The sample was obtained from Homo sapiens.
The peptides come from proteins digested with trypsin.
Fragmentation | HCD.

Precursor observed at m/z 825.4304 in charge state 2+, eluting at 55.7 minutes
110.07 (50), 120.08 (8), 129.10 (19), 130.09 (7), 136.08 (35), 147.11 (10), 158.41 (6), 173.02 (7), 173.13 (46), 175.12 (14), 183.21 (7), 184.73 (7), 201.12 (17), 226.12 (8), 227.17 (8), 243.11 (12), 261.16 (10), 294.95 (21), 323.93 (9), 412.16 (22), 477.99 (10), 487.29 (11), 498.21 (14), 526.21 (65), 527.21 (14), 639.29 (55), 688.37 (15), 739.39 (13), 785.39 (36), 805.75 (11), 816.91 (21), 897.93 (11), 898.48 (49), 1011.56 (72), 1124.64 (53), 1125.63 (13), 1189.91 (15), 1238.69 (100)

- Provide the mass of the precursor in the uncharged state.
  Applying (m/z − 1.00728) × 2 yields 1648.846 Da.

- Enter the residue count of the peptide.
  Peptide length = 13 residues.

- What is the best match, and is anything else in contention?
  [Acetyl]-MTHNLLLNYGLYR
Est. probability: 99%
Not ruled out: none

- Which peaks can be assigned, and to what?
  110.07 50 H immonium
120.08 8 none
129.10 19 none
130.09 7 none
136.08 35 Y immonium
147.11 10 none
158.41 6 none
173.02 7 none
173.13 46 none
175.12 14 y1
183.21 7 none
184.73 7 none
201.12 17 none
226.12 8 none
227.17 8 int LL
243.11 12 none
261.16 10 none
294.95 21 none
323.93 9 none
412.16 22 b3
477.99 10 none
487.29 11 none
498.21 14 a4
526.21 65 b4
527.21 14 none
639.29 55 b5
688.37 15 y11++
739.39 13 none
785.39 36 y6
805.75 11 none
816.91 21 prec-NH3++
897.93 11 none
898.48 49 y7
1011.56 72 y8
1124.64 53 y9
1125.63 13 none
1189.91 15 none
1238.69 100 y10

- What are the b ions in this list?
  b3, b4 and b5.

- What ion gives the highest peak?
  m/z: 1238.69 | Ion: y10 | Description: the last 10 residues (NLLLNYGLYR), charge 1+